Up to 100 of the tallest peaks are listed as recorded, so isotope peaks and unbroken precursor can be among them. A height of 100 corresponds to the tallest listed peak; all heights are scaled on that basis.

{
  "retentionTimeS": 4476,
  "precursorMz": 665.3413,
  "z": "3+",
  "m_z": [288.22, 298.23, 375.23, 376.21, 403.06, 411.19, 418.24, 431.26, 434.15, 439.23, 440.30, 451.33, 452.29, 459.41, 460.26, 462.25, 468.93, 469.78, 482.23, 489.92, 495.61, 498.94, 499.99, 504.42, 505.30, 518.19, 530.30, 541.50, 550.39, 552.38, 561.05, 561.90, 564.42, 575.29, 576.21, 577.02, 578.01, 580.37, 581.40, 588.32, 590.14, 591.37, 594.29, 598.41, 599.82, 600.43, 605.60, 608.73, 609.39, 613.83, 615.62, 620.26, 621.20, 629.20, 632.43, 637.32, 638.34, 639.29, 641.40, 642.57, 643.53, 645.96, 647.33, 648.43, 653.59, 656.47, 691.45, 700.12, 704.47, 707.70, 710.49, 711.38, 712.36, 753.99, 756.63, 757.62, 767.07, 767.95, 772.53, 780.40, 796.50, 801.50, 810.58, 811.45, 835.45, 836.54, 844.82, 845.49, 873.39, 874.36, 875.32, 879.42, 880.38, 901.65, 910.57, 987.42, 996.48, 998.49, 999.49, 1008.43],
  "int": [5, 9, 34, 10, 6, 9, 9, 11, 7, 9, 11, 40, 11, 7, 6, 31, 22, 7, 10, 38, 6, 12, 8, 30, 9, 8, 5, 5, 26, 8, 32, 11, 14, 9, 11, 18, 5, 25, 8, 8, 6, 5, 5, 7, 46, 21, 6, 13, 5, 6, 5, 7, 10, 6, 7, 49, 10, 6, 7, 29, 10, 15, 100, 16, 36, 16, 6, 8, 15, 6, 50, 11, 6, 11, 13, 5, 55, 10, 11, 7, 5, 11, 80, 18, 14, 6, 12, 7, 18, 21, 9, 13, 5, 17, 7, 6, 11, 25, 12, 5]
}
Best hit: [TMTpro]-DTSTSTVYMELSSLR, 90%
Formula: C78[13C]7H141N19[15N]2O31S
Monoisotopic mass: 1992.9999 Da
Precursor mass error: +1.1 ppm
Bond coverage: 8 of 14
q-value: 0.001
Taxon: Homo sapiens
Measured neutral mass: 1993.002 Da
Order not shown by the fragments: D1-S5, T6-V7, S13-L14
Fragment matches: 375.23 y3 | 376.21 y3 isotope | 418.24 y7++ | 462.25 y4 | 489.92 b7-H2O++ | 498.94 b7++ | 575.29 y5 | 580.37 a3 or b8++ | 599.82 y10++ | 645.96 b9++ | 691.45 b4-H2O | 704.47 y6 | 710.49 b10++ | 767.07 b11++ | 796.50 b5 | 810.58 b12++ | 835.45 y7 | 836.54 y7 isotope | 879.42 b6-H2O | 880.38 b6-H2O isotope | 910.57 b14++ | 996.48 b7 | 998.49 y8 | 999.49 y8 isotope

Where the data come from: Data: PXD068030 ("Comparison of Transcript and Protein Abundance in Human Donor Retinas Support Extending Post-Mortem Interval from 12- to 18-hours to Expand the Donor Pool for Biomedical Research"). The biological material was derived from Homo sapiens. The peptides come from proteins digested with trypsin. Mass spectrometer: Orbitrap Eclipse. Fragmentation method: CID. Fragment m/z values are accurate only to about 0.5.